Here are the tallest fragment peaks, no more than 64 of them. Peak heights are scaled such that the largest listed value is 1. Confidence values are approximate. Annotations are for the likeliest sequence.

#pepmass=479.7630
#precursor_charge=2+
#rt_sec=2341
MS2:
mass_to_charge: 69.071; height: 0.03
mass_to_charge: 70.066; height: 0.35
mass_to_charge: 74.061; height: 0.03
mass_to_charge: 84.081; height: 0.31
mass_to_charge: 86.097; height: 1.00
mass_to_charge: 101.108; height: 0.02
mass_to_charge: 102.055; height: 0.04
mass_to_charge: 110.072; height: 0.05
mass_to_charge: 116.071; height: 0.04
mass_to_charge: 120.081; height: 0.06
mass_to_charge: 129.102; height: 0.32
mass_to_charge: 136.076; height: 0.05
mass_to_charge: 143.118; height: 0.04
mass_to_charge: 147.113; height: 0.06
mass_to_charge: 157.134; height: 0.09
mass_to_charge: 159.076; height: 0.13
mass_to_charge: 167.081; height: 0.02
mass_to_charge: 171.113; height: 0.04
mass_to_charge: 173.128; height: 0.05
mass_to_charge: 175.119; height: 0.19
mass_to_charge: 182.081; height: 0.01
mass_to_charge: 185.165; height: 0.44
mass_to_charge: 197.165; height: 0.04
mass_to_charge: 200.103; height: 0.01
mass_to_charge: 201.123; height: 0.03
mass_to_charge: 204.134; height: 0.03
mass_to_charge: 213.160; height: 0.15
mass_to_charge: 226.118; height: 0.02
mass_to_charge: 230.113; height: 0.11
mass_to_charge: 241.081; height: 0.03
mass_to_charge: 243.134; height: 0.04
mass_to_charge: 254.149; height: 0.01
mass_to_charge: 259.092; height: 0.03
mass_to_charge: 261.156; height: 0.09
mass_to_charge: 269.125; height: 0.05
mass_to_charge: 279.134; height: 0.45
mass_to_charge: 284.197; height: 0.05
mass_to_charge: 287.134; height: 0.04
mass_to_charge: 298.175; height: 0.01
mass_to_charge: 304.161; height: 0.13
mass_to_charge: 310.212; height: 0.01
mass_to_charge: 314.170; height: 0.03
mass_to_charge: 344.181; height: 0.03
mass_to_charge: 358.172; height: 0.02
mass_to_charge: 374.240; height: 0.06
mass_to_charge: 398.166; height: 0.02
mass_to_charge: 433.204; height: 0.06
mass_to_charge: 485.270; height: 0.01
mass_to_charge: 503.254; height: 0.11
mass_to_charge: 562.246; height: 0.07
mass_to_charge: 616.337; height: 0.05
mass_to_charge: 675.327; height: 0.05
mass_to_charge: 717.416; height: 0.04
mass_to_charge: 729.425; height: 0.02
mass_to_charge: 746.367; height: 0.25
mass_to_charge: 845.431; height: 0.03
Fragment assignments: 86.097 (imm(L/I)) | 102.055 (imm(E)) | 143.118 (internal VA-CO) | 171.113 (internal VA) | 175.119 (y1) | 185.165 (a2) | 213.160 (b2) | 241.081 (internal EE-H2O) | 243.134 (internal LE) | 259.092 (internal EE) | 284.197 (b3) | 287.134 (y2-NH3) | 304.161 (y2) | 314.170 (internal ALE) | 433.204 (y3) | 562.246 (y4) | 675.327 (y5) | 746.367 (y6) | 845.431 (y7)
Candidate sequences:
#1 IVALEEER, probability 0.99
Modifications: none
Molecular formula: C41H71N11O15
Calculated mass: 957.5131 Da
Matched intensity: 49%
Source protein: Tropomyosin-2 (TPM2, P40414)
Location: 123-130
Taxon: Saccharomyces cerevisiae
Measured neutral mass: 957.511 Da
Residues whose order the peaks leave open: none

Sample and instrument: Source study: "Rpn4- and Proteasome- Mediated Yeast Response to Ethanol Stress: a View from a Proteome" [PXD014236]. Organism of origin: Saccharomyces cerevisiae. Experimental condition: medium: YPD. Protein cleavage by trypsin. Note that the instrument was Q Exactive HF.